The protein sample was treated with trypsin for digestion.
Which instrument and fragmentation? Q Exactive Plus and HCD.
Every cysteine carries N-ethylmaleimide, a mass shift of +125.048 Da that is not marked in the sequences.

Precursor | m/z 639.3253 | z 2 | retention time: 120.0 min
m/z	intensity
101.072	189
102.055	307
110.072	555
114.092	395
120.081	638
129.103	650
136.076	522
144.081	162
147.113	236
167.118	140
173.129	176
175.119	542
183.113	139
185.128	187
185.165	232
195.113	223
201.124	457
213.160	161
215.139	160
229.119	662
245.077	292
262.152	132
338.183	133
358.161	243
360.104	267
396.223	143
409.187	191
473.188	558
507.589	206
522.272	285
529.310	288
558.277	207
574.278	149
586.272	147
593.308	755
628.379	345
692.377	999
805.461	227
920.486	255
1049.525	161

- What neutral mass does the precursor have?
  1276.636 Da, obtained as 2 × (m/z − 1.00728).

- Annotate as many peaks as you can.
  y6	692.377
y5	593.308
b2	229.119
b4	473.188
y1	175.119
a2	201.124
y6-CH4SO	628.379
imm(E)	102.055
internal DE	245.077
y5-CH4SO	529.310
y4	522.272
internal DED	360.104
y8	920.486
b3	358.161
internal IV-CO	185.165
y7	805.461
a5	558.277
y3	409.187
internal AL	185.128
y9	1049.525
internal IV	213.160
b5	586.272
y2	262.152

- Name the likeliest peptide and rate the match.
  LDEDIVALM[Oxidation]SR [confident, 99%]

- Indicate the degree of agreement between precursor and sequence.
  Error in ppm: +2.1 (calculated m/z 639.3239).

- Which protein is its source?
  DNA topoisomerase 2 (Top2, P15348), residues 212 to 222.

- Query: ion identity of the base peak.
  The ion y6 gives the peak at m/z 692.377; it corresponds to the last 6 residues (VALMSR), charge 1+.